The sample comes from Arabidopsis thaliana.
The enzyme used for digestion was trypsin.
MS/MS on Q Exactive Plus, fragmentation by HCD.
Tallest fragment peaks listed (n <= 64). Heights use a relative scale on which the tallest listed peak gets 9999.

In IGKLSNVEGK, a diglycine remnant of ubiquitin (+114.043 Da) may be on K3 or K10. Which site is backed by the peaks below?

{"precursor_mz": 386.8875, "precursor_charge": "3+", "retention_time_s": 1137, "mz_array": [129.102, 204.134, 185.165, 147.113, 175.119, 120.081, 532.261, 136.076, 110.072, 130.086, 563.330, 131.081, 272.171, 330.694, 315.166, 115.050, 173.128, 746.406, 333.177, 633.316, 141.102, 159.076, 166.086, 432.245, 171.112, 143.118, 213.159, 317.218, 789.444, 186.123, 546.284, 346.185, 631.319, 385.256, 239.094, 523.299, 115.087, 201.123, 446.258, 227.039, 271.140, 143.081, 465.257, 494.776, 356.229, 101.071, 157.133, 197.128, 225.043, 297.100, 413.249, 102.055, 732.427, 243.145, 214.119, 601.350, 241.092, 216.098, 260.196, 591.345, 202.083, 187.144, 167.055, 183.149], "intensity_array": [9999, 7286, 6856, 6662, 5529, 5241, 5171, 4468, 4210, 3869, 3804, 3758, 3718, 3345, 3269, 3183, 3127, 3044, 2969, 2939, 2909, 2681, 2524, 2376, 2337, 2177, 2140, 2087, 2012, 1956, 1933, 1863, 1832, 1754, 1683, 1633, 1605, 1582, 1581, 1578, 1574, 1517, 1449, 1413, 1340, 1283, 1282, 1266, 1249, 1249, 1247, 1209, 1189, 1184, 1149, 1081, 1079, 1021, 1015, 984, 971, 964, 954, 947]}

What is seen for y1 at 147.113, y2 at 204.134 and y7 at 746.406 fits K3 and does not fit K10. So it is K3: IGK(+114.04)LSNVEGK.

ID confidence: almost certain, 99%
What each peak is: imm E at 102.06; y1-H2O at 129.10; y1-NH3 at 130.09; a2 at 143.12; y1 at 147.11; b2 at 171.11; y2-H2O at 186.12; y2 at 204.13; y3-H2O at 315.17; y3 at 333.18; a3 at 385.26; b3 at 413.25; y4 at 432.25; y8²⁺ at 494.78; y5 at 546.28; y6 at 633.32; y7 at 746.41